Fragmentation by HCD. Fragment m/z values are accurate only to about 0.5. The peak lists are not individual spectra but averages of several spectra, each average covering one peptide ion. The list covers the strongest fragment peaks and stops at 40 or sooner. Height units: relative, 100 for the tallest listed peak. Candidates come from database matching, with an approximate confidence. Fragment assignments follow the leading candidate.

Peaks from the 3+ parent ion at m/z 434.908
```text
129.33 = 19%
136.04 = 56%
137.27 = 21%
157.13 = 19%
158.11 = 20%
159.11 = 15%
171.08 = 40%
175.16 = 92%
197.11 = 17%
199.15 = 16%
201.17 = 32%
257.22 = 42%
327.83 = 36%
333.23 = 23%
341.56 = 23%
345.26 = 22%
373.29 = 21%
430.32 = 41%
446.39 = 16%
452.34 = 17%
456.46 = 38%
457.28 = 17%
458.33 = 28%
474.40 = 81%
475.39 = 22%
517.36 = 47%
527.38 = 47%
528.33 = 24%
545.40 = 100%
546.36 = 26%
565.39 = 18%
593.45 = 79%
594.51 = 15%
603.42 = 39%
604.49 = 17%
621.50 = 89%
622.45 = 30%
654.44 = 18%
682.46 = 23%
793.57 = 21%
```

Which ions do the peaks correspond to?
545.40: b5 or y9++
175.16: y1
621.50: y5
474.40: y4
622.45: y5 iso1
458.33: b4
682.46: b6
475.39: y4 iso1
345.26: b3
373.29: y3
158.11: y1-NH3
157.13: y1-H2O
197.11: b2-NH3

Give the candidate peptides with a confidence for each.
RGMLSHFTVVR (99%)

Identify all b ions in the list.
b3, b4 and b6.